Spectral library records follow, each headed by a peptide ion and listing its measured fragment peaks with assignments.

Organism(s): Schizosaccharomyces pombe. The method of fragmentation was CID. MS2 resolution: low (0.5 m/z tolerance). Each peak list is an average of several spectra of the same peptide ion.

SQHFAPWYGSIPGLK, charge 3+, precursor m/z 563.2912
[284.2, 55], [400.4, 29], [408.9, 122] y8-H2O++, [414.1, 195] y4, [417.9, 228] y8++
[418.9, 40], [427.8, 202] b7++, [473.8, 52], [495.2, 167], [495.9, 61]
[500.4, 120] b4 or b8-H2O++, [509.4, 999] b8++, [510.3, 90], [523.8, 38], [527.4, 74] y5
[528.6, 81], [532.6, 28], [536.3, 57], [537.8, 151] b9++, [544.4, 55]
[550.5, 72], [552.4, 39], [553.8, 89], [554.6, 35], [571.3, 59] b5
[581.4, 53] b10++, [614.4, 157] y6, [615.5, 39] y6 isotope, [629.0, 103] b11-H2O++, [637.8, 93] b11++
[638.5, 33], [653.4, 80] y7-H2O, [671.4, 712] y7, [672.4, 162] y7 isotope, [673.5, 29]
[816.5, 56] y8-H2O, [834.4, 162] y8, [835.5, 49] y8 isotope, [854.3, 223] b7, [855.4, 64] b7 isotope
Assignment confidence: 99%

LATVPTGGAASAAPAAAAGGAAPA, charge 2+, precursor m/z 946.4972
[638.4, 35], [709.4, 20] y10-H2O, [725.5, 28], [782.4, 104], [803.8, 27]
[808.8, 32], [817.9, 282], [824.4, 174] y11, [835.5, 39], [839.4, 40] b10
[844.7, 139], [853.4, 999], [895.4, 274] y12, [896.2, 28], [902.6, 23]
[926.3, 47] b11, [966.4, 38] y13, [979.6, 59] b12-H2O, [997.4, 233] b12, [1050.4, 84] b13-H2O
[1053.3, 61] y14, [1068.5, 225] b13, [1124.5, 27] y15, [1236.6, 21] b15, [1307.8, 36] b16
[1309.9, 24], [1321.5, 33], [1378.6, 45] b17, [1431.7, 21] b18-H2O, [1449.9, 50] b18
[1489.5, 23] y20-H2O, [1506.3, 24], [1507.6, 242] y20, [1508.7, 66] y20 isotope, [1606.8, 50]
[1634.7, 191] b21, [1669.9, 26], [1688.6, 78], [1705.7, 875] b22, [1706.8, 224] b22 isotope
Assignment confidence: 99%

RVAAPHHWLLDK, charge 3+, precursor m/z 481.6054
[226.2, 45], [262.3, 74] y2, [303.0, 65], [316.8, 62], [324.4, 59]
[370.5, 47], [371.5, 215], [375.4, 48] y3, [385.5, 285] b7++, [398.4, 266] b4
[399.4, 44] b4 isotope, [406.5, 734] y6++, [455.5, 67], [456.5, 83], [488.3, 72] y4
[495.3, 124] b5, [521.0, 79], [528.3, 47], [535.0, 667] b9++, [535.8, 78]
[577.5, 45], [591.3, 222] b10++, [592.0, 130], [604.4, 130], [617.4, 49]
[632.4, 999] b6, [633.4, 336] b6 isotope, [634.5, 47], [640.2, 63], [649.1, 748] b11++
[650.0, 108], [657.8, 89], [658.4, 56], [665.4, 112], [674.4, 347] y5
[675.5, 165] y5 isotope, [769.6, 95] b7, [770.6, 47] b7 isotope, [811.5, 183] y6, [812.5, 99] y6 isotope
Assignment confidence: 99%

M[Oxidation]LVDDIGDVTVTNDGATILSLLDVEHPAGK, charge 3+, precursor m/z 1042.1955
[703.3, 71] b6, [737.5, 82] y7, [811.3, 52] y16++, [852.4, 63] y8, [925.6, 135] y18++
[956.4, 63] b9-H2O, [965.5, 56] y9, [966.2, 94], [967.1, 58], [974.4, 122] b9
[976.2, 410] y19++, [976.7, 126], [1021.3, 110], [1024.2, 83] b20++, [1025.7, 169] y20++
[1026.6, 89], [1030.5, 47], [1076.3, 443] y21++, [1077.1, 165], [1078.3, 46]
[1125.7, 237] y22++, [1126.3, 138], [1165.7, 59] y11, [1166.9, 50], [1174.5, 56] b11
[1183.5, 158] y23++, [1185.0, 62], [1202.9, 81] y24-H2O++, [1211.8, 999] y24++, [1212.8, 175]
[1268.5, 232] y25++, [1269.2, 79], [1278.6, 58] y12, [1325.8, 127] y26++, [1326.2, 114]
[1373.7, 47] y13-H2O, [1383.5, 513] y27++, [1384.3, 123], [1433.0, 178] y28++, [1621.0, 53] y16
Assignment confidence: 99%